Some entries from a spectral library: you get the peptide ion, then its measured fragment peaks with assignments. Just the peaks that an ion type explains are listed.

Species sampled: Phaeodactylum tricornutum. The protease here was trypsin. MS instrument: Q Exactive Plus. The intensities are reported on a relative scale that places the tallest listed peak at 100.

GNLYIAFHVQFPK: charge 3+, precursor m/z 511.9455
110.071 ... 41.4% <immonium H>
120.080 ... 71.1% <immonium F>
129.102 ... 45.0% <y1-H2O>
130.086 ... 13.4% <y1-NH3>
136.075 ... 100.0% <immonium Y>
147.112 ... 26.4% <y1>
155.044 ... 31.9% <b2-NH3>
157.133 ... 11.2% <internal-IA-CO>
172.071 ... 67.6% <b2>
185.128 ... 11.0% <internal-IA>
200.139 ... 4.5% <internal-NL-CO>
219.113 ... 4.2% <internal-AF>
226.155 ... 16.4% <y2-H2O>
228.133 ... 7.2% <internal-NL>
244.164 ... 47.9% <y2>
245.128 ... 4.2% <internal-FP>
249.158 ... 55.8% <internal-LY-CO>
277.153 ... 30.0% <internal-LY>
285.132 ... 9.9% <internal-FH>
285.158 ... 4.3% <b3>
348.190 ... 4.9% <internal-YIA>
356.170 ... 15.2% <internal-AFH>
378.212 ... 46.1% <y6++>
384.201 ... 4.3% <internal-FHV>
391.232 ... 15.4% <y3>
451.746 ... 18.6% <y7++>
469.253 ... 8.3% <internal-IAFH>
487.263 ... 21.1% <y8++>
519.290 ... 14.5% <y4>
543.806 ... 20.8% <y9++>
618.360 ... 23.4% <y5>
755.419 ... 25.2% <y6>
902.477 ... 14.6% <y7>
973.523 ... 21.7% <y8>
Reliability: 0.99

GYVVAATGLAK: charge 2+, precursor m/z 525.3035
74.061 ... 8.4% <immonium T>
84.081 ... 17.9% <immonium K-NH3>
86.097 ... 91.6% <immonium L/I>
129.102 ... 23.6% <y1-H2O>
130.086 ... 8.8% <y1-NH3>
136.076 ... 67.3% <immonium Y>
143.118 ... 10.3% <internal-VA-CO>
147.113 ... 17.4% <y1>
157.133 ... 17.2% <internal-LA-CO>
159.076 ... 4.6% <internal-TG>
171.113 ... 8.0% <internal-VA>
171.149 ... 75.4% <internal-VV-CO>
185.128 ... 5.3% <internal-LA>
193.097 ... 100.0% <a2>
199.144 ... 26.9% <internal-VV>
201.123 ... 6.4% <y2-NH3>
218.150 ... 17.3% <y2>
221.092 ... 86.3% <b2>
242.150 ... 4.1% <internal-VAA>
272.160 ... 4.6% <y6-NH3++>
301.151 ... 4.2% <internal-AATG>
320.160 ... 33.8% <b3>
331.234 ... 5.9% <y3>
343.197 ... 7.0% <internal-VAAT>
388.255 ... 13.5% <y4>
489.303 ... 15.0% <y5>
560.340 ... 21.6% <y6>
631.376 ... 52.0% <y7>
730.445 ... 44.1% <y8>
829.513 ... 11.2% <y9>
Reliability: 0.99

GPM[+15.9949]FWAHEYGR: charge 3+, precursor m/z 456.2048
102.055 ... 3.3% <immonium E>
110.072 ... 10.9% <immonium H>
120.081 ... 20.3% <immonium F>
127.087 ... 5.6% <a2>
136.076 ... 100.0% <immonium Y>
155.082 ... 3.7% <b2>
158.092 ... 3.0% <y1-NH3>
159.092 ... 3.3% <immonium W>
175.119 ... 20.3% <y1>
331.157 ... 3.0% <y5++>
395.206 ... 3.1% <y3>
524.247 ... 5.1% <y4>
661.303 ... 4.4% <y5>
732.339 ... 4.0% <y6>
Reliability: 0.99

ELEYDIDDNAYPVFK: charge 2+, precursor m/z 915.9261
129.102 ... 22.8% <y1-H2O>
130.086 ... 8.3% <y1-NH3>
136.076 ... 37.0% <immonium Y>
147.113 ... 13.1% <y1>
169.134 ... 6.3% <internal-PV-CO>
197.128 ... 39.0% <internal-PV>
201.124 ... 6.6% <internal-DI-CO>
215.139 ... 55.2% <a2>
225.123 ... 27.2% <b2-H2O>
229.120 ... 6.8% <internal-DI>
243.134 ... 30.9% <b2>
265.119 ... 5.3% <internal-EY-CO>
275.104 ... 7.2% <internal-EY-H2O>
276.171 ... 6.0% <y2-H2O>
279.099 ... 6.6% <internal-YD>
293.115 ... 5.5% <internal-EY>
294.181 ... 32.2% <y2>
301.116 ... 4.8% <internal-DNA>
344.198 ... 7.1% <internal-PVF>
354.167 ... 15.5% <b3-H2O>
372.178 ... 12.3% <b3>
390.129 ... 12.1% <internal-EYD-H2O>
408.141 ... 9.8% <internal-EYD>
416.140 ... 10.2% <internal-DDNA>
490.303 ... 100.0% <y4>
632.262 ... 5.8% <b5-H2O>
653.366 ... 14.8% <y5>
724.406 ... 5.3% <y6>
838.447 ... 9.9% <y7>
1068.502 ... 26.2% <y9>
1181.584 ... 12.2% <y10>
1296.622 ... 14.2% <y11>
1459.672 ... 11.9% <y12>
Reliability: 0.99

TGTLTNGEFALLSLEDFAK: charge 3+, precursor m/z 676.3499
147.112 ... 20.0% <y1>
157.133 ... 4.2% <internal-AL-CO>
159.076 ... 9.1% <b2>
183.112 ... 4.7% <y3++>
185.128 ... 7.7% <internal-AL>
199.180 ... 9.2% <internal-LL-CO>
200.139 ... 4.4% <y2-H2O>
201.122 ... 27.3% <y2-NH3>
215.138 ... 13.0% <internal-TL>
218.149 ... 24.4% <y2>
219.112 ... 4.6% <internal-FA>
227.174 ... 5.3% <internal-LL>
243.133 ... 12.1% <internal-LE>
245.076 ... 10.6% <internal-ED>
260.123 ... 10.2% <b3>
334.138 ... 5.1% <internal-GEF>
358.159 ... 4.8% <internal-LED>
365.218 ... 27.4% <y3>
392.143 ... 11.6% <internal-EDF>
445.194 ... 10.8% <internal-SLED>
480.243 ... 22.4% <y4>
591.278 ... 11.7% <y5-H2O>
592.265 ... 5.2% <y5-NH3>
609.287 ... 35.3% <y5>
722.369 ... 32.2% <y6>
756.345 ... 17.7% <b8-H2O>
774.352 ... 15.4% <b8>
809.401 ... 100.0% <y7>
903.421 ... 13.3% <b9-H2O>
921.424 ... 10.7% <b9>
922.484 ... 47.3% <y8>
974.457 ... 14.9% <b10-H2O>
992.462 ... 17.9% <b10>
1087.537 ... 4.8% <b11-H2O>
1088.537 ... 4.9% <b11-H2O isotope>
Reliability: 0.99

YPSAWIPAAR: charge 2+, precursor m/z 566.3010
86.097 ... 100.0% <immonium L/I>
131.081 ... 3.9% <internal-SA-CO>
136.075 ... 57.1% <immonium Y>
157.097 ... 10.7% <internal-PS-CO>
158.092 ... 4.8% <y1-NH3>
159.076 ... 7.3% <internal-SA>
159.091 ... 18.6% <immonium W>
167.080 ... 7.6% <internal-PS-H2O>
169.096 ... 4.2% <internal-PA>
175.118 ... 28.9% <y1>
185.092 ... 14.2% <internal-PS>
233.127 ... 16.5% <a2>
238.117 ... 12.4% <internal-PSA-H2O>
240.133 ... 5.1% <internal-PAA>
256.128 ... 14.8% <internal-PSA>
258.121 ... 3.8% <internal-AW>
261.122 ... 9.9% <b2>
330.142 ... 5.5% <b3-H2O>
345.154 ... 5.9% <internal-SAW>
348.158 ... 4.9% <b3>
397.217 ... 11.1% <y4-NH3>
414.246 ... 50.5% <y4>
442.207 ... 7.5% <internal-PSAW>
484.767 ... 10.1% <y9++>
527.329 ... 19.4% <y5>
713.407 ... 31.2% <y6>
784.442 ... 24.7% <y7>
871.475 ... 52.8% <y8>
968.531 ... 7.6% <y9>
Reliability: 0.99